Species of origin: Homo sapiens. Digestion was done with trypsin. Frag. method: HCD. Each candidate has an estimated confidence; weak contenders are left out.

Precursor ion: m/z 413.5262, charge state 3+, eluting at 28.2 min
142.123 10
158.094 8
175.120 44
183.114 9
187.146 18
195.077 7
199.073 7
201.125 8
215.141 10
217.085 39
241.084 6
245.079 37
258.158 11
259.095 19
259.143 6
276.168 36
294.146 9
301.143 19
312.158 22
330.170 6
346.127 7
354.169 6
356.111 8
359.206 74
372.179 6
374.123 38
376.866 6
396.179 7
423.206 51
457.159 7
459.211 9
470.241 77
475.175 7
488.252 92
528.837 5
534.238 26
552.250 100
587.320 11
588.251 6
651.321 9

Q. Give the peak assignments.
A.
552.250 → y4
488.252 → y4-CH4SO
359.206 → y3-CH4SO
423.206 → y3
175.120 → y1
217.085 → int(TD)
374.123 → int(DEE)
245.079 → int(DE)
276.168 → y2
534.238 → y4-H2O
312.158 → b3-H2O
259.095 → int(EE)
187.146 → a2
587.320 → y5-CH4SO
258.158 → y2-H2O
215.141 → b2
651.321 → y5
459.211 → b4
158.094 → y1-NH3
356.111 → int(DEE-H2O)
199.073 → int(TD-H2O)
346.127 → int(TDE)
259.143 → y2-NH3
588.251 → b5
241.084 → int(EE-H2O)
330.170 → b3

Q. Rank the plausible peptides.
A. LTDEEVEM[Oxidation]TR (prob. 99%)

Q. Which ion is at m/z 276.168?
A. m/z 276.168 is due to y2, that is, the last 2 residues (TR), charge 1+.

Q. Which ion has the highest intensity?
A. The peak at m/z 552.250 is assigned to y4, which represents the last 4 residues (EMTR), charge 1+.

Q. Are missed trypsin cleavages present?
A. Missed sites: 0.

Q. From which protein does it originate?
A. Mitochondrial-processing peptidase subunit alpha (PMPCA, Q10713), residues 176 to 185.